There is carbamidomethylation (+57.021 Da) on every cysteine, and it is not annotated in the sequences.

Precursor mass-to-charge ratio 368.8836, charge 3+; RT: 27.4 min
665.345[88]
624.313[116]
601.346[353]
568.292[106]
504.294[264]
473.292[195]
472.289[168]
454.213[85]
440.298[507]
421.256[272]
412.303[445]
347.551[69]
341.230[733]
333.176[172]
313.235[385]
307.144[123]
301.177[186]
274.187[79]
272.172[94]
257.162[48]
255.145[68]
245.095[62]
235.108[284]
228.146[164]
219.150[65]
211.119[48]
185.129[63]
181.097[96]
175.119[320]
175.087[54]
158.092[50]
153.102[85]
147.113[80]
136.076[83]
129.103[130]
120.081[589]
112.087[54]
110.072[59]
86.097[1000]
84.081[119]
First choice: RALVPM[+15.9949]FVR (very strong, 99%)
Mods: oxidation on M6 | Molecular formula: C50H85N15O11S | Monoisotopic mass: 1103.6274 Da | Mass error: +1.4 ppm | Backbone bonds with an ion: 7 of 8 | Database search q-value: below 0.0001 | From protein: NADPH--cytochrome P450 reductase (Por, P37040) | Residues: 506-514 | Neutral mass: 1103.629 Da | Order taken from the database: R1-A2
Peaks accounted for: 86.097 L/I immonium, 112.087 R-NH3 immonium, 120.081 F immonium, 158.092 y1-NH3+, 175.119 y1+, 185.129 internal AL, 211.119 b2-NH3+, 228.146 b2+, 245.095 internal PM[+15.9949], 257.162 y2-NH3+, 274.187 y2+, 301.177 y5-CH4SO++, 313.235 a3+, 333.176 y5++, 341.230 b3+, 347.551 precursor-CH4SO+++, 412.303 a4+, 421.256 y3+, 440.298 b4+, 504.294 y4-CH4SO+, 568.292 y4+, 601.346 y5-CH4SO+, 665.345 y5+

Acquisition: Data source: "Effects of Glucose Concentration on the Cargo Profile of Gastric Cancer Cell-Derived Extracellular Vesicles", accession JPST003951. The sample material stems from Mus musculus. Experimental condition: strain: GAN-KP gastric cancer cells; material: extracellular vesicles from conditioned medium. Enzymatic digestion was performed using trypsin. The mass spectrometer used for acquisition was Q Exactive.